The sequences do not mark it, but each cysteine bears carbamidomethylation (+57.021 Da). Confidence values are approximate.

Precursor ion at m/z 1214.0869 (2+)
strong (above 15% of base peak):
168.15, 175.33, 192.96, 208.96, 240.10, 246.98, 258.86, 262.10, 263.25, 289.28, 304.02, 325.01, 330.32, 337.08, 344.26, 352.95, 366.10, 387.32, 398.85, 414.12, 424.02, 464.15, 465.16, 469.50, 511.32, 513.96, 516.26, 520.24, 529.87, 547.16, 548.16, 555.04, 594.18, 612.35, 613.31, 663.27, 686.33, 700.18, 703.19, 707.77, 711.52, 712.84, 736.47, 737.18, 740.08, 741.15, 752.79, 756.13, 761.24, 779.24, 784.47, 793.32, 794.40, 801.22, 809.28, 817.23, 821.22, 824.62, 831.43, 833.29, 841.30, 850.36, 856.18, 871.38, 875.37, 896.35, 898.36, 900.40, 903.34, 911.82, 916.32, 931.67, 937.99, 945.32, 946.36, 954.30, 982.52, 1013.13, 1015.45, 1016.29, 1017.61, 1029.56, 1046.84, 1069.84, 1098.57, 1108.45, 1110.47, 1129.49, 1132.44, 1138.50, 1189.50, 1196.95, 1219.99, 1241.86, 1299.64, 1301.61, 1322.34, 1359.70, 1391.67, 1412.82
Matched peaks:
| m/z | ion |
|---|---|
| 175.33 | y1+ |
| 387.32 | y3+ |
| 612.35 | y5+ |
| 711.52 | y6+ |
| 1098.57 | y10+ |
| 1299.64 | y12+ |
| 1412.82 | y13+ |
| 982.52 | y18++ |
| 464.15 | b4+ |
| 1015.45 | b9+ |
| 1110.47 | b10-H2O+ |
| 1301.61 | a12+ |
| 613.31 | y5+ M+1 |
Plausible peptides: {"VFGCDLGEHLSNSGQDVPQVLR": 0.99}
Mods: only the fixed ones
Chemical formula: C103H163N31O35S
Precursor mass error: -2.3 ppm
Organism: Rattus norvegicus
Neutral mass: 2426.159 Da
Stretches of unproven order: V1-C4, D5-H9, S11-N12, S13-D16, P18-Q19, V20-L21

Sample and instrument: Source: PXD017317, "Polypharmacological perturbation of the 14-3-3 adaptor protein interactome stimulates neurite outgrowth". Species of origin: Rattus norvegicus. Sample details: material: cortical neuron lysate; time: 7 days in vitro; extract: GST-14-3-3 epsilon pull-down. For digestion, trypsin was used. MS/MS acquired on Orbitrap Fusion. Fragments were measured at unit resolution, so match them within 0.5 m/z.